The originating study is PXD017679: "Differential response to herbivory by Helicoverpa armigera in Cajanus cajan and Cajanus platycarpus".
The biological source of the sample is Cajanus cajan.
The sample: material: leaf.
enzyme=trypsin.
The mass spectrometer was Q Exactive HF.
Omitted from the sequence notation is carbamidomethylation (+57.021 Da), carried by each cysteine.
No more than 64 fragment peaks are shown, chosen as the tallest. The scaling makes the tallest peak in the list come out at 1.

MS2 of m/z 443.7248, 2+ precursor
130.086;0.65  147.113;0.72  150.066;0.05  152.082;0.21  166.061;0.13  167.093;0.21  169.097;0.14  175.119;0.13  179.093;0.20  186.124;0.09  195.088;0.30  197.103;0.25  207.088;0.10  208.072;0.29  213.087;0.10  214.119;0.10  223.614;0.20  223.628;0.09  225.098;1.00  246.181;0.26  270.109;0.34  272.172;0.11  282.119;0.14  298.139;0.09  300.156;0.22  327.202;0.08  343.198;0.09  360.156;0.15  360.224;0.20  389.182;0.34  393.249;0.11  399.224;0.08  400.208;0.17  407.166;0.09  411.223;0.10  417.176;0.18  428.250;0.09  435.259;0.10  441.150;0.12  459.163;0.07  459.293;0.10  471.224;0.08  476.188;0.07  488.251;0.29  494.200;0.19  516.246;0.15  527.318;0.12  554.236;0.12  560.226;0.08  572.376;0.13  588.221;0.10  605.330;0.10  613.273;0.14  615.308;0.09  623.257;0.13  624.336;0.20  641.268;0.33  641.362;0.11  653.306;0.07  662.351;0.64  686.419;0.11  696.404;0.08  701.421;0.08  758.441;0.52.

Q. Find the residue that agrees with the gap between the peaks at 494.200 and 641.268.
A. The gap is 147.068, which matches phenylalanine (F), residue mass 147.068.

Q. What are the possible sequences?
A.
- SHGPDFVK [0.99]

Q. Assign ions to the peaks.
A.
y1-17 130.086
y1 147.113
internal HG-28 167.093
internal HG 195.088
a2 197.103
b2-18 207.088
internal PD 213.087
b2 225.098
y2 246.181
internal GPD 270.109
b3 282.119
internal PDF 360.156
y3 393.249
y7^2+ 400.208
internal HGPD 407.166
internal GPDF 417.176
b5-18 476.188
b5 494.200
y5 605.330
a6 613.273
b6-18 623.257
b6 641.268
y6 662.351
Probable co-eluting peptide: KGELVNVK (2+, m/z 443.77): b2 186.124, y3 360.224, b4 428.250, y4 459.293, b5 527.318, y5 572.376, b6 641.362, y6 701.421, y7 758.441